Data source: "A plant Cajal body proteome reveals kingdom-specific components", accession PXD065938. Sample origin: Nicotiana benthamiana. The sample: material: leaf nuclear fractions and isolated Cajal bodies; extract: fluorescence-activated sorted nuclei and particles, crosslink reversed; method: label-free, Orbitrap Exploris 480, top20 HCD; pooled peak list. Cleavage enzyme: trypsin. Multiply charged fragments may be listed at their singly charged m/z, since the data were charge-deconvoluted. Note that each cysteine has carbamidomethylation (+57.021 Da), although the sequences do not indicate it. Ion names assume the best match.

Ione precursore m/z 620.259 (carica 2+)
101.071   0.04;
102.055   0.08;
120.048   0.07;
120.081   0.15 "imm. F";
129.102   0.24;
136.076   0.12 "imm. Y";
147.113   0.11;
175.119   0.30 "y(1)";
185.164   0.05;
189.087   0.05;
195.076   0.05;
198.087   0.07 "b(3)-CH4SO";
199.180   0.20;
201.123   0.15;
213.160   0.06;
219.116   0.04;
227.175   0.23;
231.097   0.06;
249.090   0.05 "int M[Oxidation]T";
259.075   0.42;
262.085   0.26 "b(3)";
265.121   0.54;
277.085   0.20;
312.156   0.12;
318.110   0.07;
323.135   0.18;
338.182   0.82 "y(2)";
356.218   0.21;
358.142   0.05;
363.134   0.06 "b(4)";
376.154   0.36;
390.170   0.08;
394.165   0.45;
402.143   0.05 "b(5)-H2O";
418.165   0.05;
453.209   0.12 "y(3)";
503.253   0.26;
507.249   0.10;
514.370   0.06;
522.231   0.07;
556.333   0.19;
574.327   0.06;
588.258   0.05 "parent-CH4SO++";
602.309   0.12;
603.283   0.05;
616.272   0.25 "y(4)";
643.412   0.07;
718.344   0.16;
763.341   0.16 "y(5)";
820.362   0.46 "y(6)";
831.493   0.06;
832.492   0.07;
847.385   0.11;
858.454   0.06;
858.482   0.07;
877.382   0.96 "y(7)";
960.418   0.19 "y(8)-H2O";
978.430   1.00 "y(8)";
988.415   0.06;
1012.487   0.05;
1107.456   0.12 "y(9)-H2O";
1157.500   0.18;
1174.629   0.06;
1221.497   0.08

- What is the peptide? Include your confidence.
  GGM[Oxidation]TGGFYDYR
Probability correct: 99%

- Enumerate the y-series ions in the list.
  y1, y2, y3, y4, y5, y6, y7 and y8.